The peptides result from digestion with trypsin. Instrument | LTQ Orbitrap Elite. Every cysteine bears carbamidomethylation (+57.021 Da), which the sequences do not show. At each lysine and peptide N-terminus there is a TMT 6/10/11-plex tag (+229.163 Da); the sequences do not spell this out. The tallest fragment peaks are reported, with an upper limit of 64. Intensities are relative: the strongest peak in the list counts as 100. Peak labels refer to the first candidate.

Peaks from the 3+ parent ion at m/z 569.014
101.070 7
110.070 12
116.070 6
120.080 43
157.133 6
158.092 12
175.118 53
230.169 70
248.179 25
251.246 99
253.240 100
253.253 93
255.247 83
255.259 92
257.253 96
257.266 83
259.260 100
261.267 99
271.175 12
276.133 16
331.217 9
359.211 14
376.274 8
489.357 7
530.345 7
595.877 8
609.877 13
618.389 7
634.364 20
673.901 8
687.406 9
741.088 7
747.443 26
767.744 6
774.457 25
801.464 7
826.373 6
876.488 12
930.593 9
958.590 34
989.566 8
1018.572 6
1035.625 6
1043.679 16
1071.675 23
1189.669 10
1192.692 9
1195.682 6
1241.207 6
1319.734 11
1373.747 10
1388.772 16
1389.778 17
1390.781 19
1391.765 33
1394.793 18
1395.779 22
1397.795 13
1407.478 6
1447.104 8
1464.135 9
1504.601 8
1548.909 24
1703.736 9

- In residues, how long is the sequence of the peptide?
  Its length is 10 residues.

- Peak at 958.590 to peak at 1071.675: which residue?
  Measured gap 113.085 versus residue mass 113.084: a match to leucine or isoleucine (L/I).

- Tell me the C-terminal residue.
  That is arginine (R).

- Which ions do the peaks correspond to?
  175.118 -> y1 | 634.364 -> y5 | 747.443 -> y6 | 876.488 -> y7 | 989.566 -> y8 | 359.211 -> b1 | 958.590 -> b4 | 1071.675 -> b5 | 609.877 -> b6++ | 673.901 -> b7++ | 158.092 -> y1-NH3 | 271.175 -> y2-NH3 | 331.217 -> a1 | 930.593 -> a4 | 1043.679 -> a5 | 101.070 -> imm Q | 120.080 -> imm F | 230.169 -> intact tag

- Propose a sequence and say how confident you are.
  EKLEIFQAIR - secure, 99%

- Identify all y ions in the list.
  y1, y5, y6, y7 and y8.

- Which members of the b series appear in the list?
  b1, b4, b5, b6 and b7.

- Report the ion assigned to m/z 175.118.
  The identity of the m/z 175.118 peak is y1: the last residue (R), charge 1+.